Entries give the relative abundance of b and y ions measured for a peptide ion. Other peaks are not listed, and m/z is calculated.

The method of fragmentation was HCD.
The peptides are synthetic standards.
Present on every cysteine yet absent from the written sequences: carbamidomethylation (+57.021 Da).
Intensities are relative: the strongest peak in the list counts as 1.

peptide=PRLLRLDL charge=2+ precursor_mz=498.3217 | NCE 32
132.102 : 0.177 (y1);
254.161 : 0.177 (b2);
318.719 : 0.177 (b5++);
432.774 : 1.000 (b7++);
449.795 : 0.059 (y7++);
629.398 : 0.118 (y5);
742.482 : 0.294 (y6)

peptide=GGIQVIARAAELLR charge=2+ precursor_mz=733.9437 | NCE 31
175.119 : 1.000 (y1);
228.134 : 0.123 (b3);
288.203 : 0.193 (y2);
356.193 : 0.246 (b4);
401.287 : 0.597 (y3);
455.261 : 0.246 (b5);
469.283 : 0.035 (b10++);
530.330 : 0.070 (y4);
533.804 : 0.105 (b11++);
556.351 : 0.070 (y10++);
568.345 : 0.088 (b6);
590.346 : 0.123 (b12++);
601.367 : 0.088 (y5);
672.404 : 0.158 (y6);
676.922 : 0.088 (y12++);
795.484 : 0.088 (b8);
866.521 : 0.105 (b9);
937.558 : 0.088 (b10);
1066.600 : 0.509 (b11);
1179.684 : 0.175 (b12);
1292.769 : 0.421 (b13)

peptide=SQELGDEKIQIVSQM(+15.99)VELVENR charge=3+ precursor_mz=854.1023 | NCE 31
175.119 : 0.190 (y1);
216.098 : 1.000 (b2);
289.162 : 0.390 (y2);
345.140 : 0.640 (b3);
418.204 : 0.490 (y3);
458.225 : 0.130 (b4);
517.273 : 0.390 (y4);
564.780 : 0.080 (b10++);
621.322 : 0.100 (b11++);
630.357 : 0.450 (y5);
670.856 : 0.070 (b12++);
759.400 : 0.850 (y6);
778.402 : 0.060 (b14++);
858.468 : 0.660 (y7);
1000.495 : 0.210 (b9);
1005.503 : 0.330 (y8);
1052.041 : 0.110 (y18++);
1108.583 : 0.090 (y19++);
1128.553 : 0.240 (b10);
1133.562 : 0.080 (y9);
1173.104 : 0.070 (y20++);
1220.594 : 0.530 (y10);
1241.637 : 0.180 (b11);
1319.662 : 0.200 (y11);
1340.706 : 0.170 (b12);
1560.805 : 0.080 (y13)

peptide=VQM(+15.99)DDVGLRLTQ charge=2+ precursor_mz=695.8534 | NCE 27
147.076 : 0.340 (y1);
228.134 : 1.000 (b2);
248.124 : 0.280 (y2);
361.208 : 0.070 (y3);
375.170 : 0.170 (b3);
490.197 : 0.070 (b4);
515.753 : 0.060 (b9++);
517.309 : 0.360 (y4);
572.295 : 0.080 (b10++);
582.290 : 0.150 (y10++);
605.224 : 0.150 (b5);
622.819 : 0.150 (b11++);
630.393 : 0.120 (y5);
646.319 : 0.420 (y11++);
687.415 : 0.950 (y6);
704.292 : 0.100 (b6);
761.313 : 0.020 (b7);
786.483 : 0.270 (y7);
874.398 : 0.030 (b8);
901.510 : 0.200 (y8);
1016.537 : 0.380 (y9);
1030.499 : 0.070 (b9);
1143.583 : 0.090 (b10);
1163.573 : 0.790 (y10);
1244.630 : 0.090 (b11)

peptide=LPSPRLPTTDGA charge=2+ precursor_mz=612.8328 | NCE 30
147.076 : 0.180 (y2);
211.144 : 0.260 (b2);
262.103 : 0.090 (y3);
298.176 : 0.150 (b3);
363.151 : 0.070 (y4);
539.798 : 0.160 (b10++);
556.291 : 1.000 (y11++);
561.251 : 0.120 (y6);
568.309 : 0.090 (b11++);
664.414 : 0.120 (b6);
862.515 : 0.130 (b8);
927.489 : 0.300 (y9);
963.562 : 0.100 (b9);
1014.521 : 0.430 (y10);
1078.589 : 0.090 (b10);
1111.574 : 0.170 (y11)

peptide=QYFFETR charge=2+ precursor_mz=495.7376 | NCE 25
175.119 : 0.070 (y1);
276.167 : 0.490 (y2);
276.642 : 0.070 (y4++);
292.129 : 0.140 (b2);
350.177 : 0.390 (y5++);
405.209 : 0.680 (y3);
431.708 : 0.020 (y6++);
439.198 : 0.060 (b3);
552.278 : 1.000 (y4);
699.346 : 0.920 (y5);
862.409 : 0.090 (y6)

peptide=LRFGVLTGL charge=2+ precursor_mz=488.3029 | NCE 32
132.102 : 0.580 (y1);
189.123 : 0.850 (y2);
270.192 : 0.100 (b2);
290.171 : 0.260 (y3);
394.245 : 0.050 (b7++);
403.255 : 0.040 (y4);
422.756 : 0.040 (b8++);
474.282 : 0.080 (b4);
573.351 : 0.730 (b5);
686.435 : 1.000 (b6);
787.482 : 0.540 (b7);
844.504 : 0.540 (b8);
862.515 : 0.040 (y8)

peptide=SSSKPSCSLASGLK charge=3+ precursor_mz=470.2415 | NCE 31
147.113 : 0.250 (y1);
175.071 : 0.460 (b2);
238.147 : 0.010 (y5++);
260.197 : 0.080 (y2);
287.645 : 0.010 (b6++);
294.689 : 0.020 (y6++);
317.218 : 0.140 (y3);
367.661 : 0.020 (b7++);
390.198 : 0.030 (b4);
404.250 : 0.420 (y4);
418.221 : 0.020 (y8++);
461.737 : 0.020 (y9++);
475.287 : 1.000 (y5);
487.251 : 0.020 (b5);
510.263 : 0.610 (y10++);
574.311 : 0.170 (y11++);
588.372 : 0.320 (y6);
617.827 : 0.200 (y12++);
661.343 : 0.220 (y13++);
675.404 : 0.430 (y7);
734.314 : 0.070 (b7);
821.346 : 0.160 (b8);
835.434 : 0.090 (y8);
922.466 : 0.120 (y9);
934.430 : 0.020 (b9);
1019.519 : 0.710 (y10)

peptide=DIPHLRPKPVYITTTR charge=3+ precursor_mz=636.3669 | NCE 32
175.119 : 0.151 (y1);
229.118 : 0.151 (b2);
276.167 : 0.015 (y2);
377.214 : 0.045 (y3);
475.769 : 0.091 (y8++);
478.262 : 0.242 (y4);
576.314 : 0.015 (b5);
591.346 : 0.212 (y5);
658.877 : 0.015 (b11++);
666.393 : 0.076 (y11++);
715.419 : 0.030 (b12++);
722.935 : 0.258 (y12++);
754.409 : 0.333 (y6);
791.465 : 0.303 (y13++);
839.991 : 1.000 (y14++);
853.478 : 0.061 (y7);
950.531 : 0.091 (y8);
1175.678 : 0.030 (y10)

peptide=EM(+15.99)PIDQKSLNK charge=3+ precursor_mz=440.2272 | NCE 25
147.113 : 0.020 (y1);
261.156 : 0.010 (y2);
277.085 : 0.050 (b2);
359.216 : 0.070 (y6++);
416.730 : 0.130 (y7++);
461.272 : 0.040 (y4);
473.272 : 0.030 (y8++);
521.798 : 1.000 (y9++);
589.367 : 0.020 (y5);
595.316 : 0.010 (y10++);
717.425 : 0.010 (y6);
832.452 : 0.070 (y7);
945.536 : 0.010 (y8)

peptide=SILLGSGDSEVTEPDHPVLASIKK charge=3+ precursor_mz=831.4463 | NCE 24
147.113 : 0.010 (y1);
201.123 : 0.370 (b2);
275.208 : 0.010 (y2);
314.207 : 0.610 (b3);
427.292 : 0.120 (b4);
428.287 : 0.030 (y8++);
475.324 : 0.010 (y4);
484.313 : 0.030 (b5);
496.816 : 0.010 (y9++);
571.345 : 0.020 (b6);
602.856 : 0.060 (y11++);
667.377 : 0.010 (y12++);
717.901 : 0.040 (y13++);
767.435 : 0.040 (y14++);
855.566 : 0.030 (y8);
875.473 : 0.080 (y16++);
932.986 : 0.050 (y17++);
961.497 : 0.170 (y18++);
992.625 : 0.040 (y9);
1005.013 : 0.210 (y19++);
1033.524 : 1.000 (y20++);
1090.066 : 0.350 (y21++);
1146.608 : 0.170 (y22++);
1204.705 : 0.060 (y11);
1434.795 : 0.020 (y13)